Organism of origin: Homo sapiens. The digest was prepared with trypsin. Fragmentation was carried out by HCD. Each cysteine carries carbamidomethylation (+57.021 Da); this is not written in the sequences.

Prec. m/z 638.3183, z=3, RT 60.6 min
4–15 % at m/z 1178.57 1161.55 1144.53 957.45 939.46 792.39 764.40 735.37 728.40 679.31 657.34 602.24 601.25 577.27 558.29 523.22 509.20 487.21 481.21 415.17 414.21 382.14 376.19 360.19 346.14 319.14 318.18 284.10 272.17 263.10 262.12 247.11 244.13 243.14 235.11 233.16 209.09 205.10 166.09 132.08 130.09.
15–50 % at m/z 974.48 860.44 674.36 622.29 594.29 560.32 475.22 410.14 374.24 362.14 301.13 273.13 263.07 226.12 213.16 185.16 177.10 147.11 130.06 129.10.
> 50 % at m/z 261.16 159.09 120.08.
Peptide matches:
- IVM(+15.99)DFLGFNWNWINK (very high)
Modifications: oxidation on M3
Formula: C92H129N21O22S
Theoretical neutral mass: 1911.9342 Da
Backbone bonds with an ion: 13 of 14
Observed mass: 1911.933 Da
Peaks accounted for:
mz,ion
120.08,F immonium
261.16,y2
159.09,W immonium
185.16,a2
674.36,y5
410.14,int. M(+15.99)DF
301.13,int. NW
560.32,y4
263.07,int. M(+15.99)D
374.24,y3
860.44,y6
129.10,y1-H2O
622.29,b5
974.48,y7
213.16,b2
177.10,int. GF-CO
362.14,int. VM(+15.99)D
273.13,int. NW-CO
475.22,b4
594.29,a5
147.11,y1
244.13,y2-NH3
523.22,int. M(+15.99)DFL
792.39,b7
414.21,int. NWI
487.21,int. WNW
130.09,y1-NH3
509.20,int. VM(+15.99)DF
360.19,b3
957.45,y7-NH3
1161.55,y9-NH3
657.34,y5-NH3
262.12,int. FN
601.25,int. NWNW
1178.57,y9
735.37,b6
376.19,int. DFL
247.11,int. VM(+15.99)
263.10,int. DF
235.11,int. DF-CO
205.10,int. GF
243.14,y2-H2O
318.18,int. FLG
319.14,int. GFN
764.40,a7
558.29,b5-CH4SO
939.46,b8